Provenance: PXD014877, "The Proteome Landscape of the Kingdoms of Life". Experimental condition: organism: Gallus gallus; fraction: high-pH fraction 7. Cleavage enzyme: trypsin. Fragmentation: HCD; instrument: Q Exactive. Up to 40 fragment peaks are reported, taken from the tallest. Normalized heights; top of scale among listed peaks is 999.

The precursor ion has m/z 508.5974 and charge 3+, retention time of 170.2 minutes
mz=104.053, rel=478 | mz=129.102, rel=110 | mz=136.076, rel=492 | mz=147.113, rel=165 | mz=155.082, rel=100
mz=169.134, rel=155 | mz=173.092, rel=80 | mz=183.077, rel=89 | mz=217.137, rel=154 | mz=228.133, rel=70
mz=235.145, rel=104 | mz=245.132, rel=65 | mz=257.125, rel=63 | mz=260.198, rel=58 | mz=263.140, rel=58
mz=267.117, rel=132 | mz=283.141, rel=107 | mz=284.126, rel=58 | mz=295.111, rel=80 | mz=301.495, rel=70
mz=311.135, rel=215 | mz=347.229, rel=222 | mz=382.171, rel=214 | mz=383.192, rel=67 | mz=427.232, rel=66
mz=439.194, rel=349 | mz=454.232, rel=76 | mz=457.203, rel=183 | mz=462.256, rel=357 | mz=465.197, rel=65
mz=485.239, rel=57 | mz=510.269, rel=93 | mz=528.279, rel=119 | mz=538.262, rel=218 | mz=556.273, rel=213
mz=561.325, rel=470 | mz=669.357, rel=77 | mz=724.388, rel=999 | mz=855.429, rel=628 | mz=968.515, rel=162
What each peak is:
ion	m/z
y1	147.11
y2	260.20
y3	347.23
y4	462.26
y5	561.33
y6	724.39
y7	855.43
y8	968.52
b6	457.20
b7	556.27
b8	669.36
y1-H2O	129.10
b2-H2O	183.08
b4-H2O	311.14
b5-H2O	382.17
b6-H2O	439.19
b7-H2O	538.26
a2	173.09
a7	528.28
int. LM-CO	217.14
int. AGV	228.13
int. YV-CO	235.15
int. LM	245.13
int. GAAG	257.13
int. YV	263.14
int. MY-CO	267.12
int. MY	295.11
int. YVDS	465.20
M immonium	104.05
Y immonium	136.08
Proposed peptide: EAGAAGVLMYVDSLK 99%
PTMs: none | Molecular formula: C67H110N16O22S | Precursor mass error: +0.2 ppm | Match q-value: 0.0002 | From protein: Transferrin receptor protein 1 (TFRC, A0A8V0YJE5) | Residues the ladder does not order: E1-G6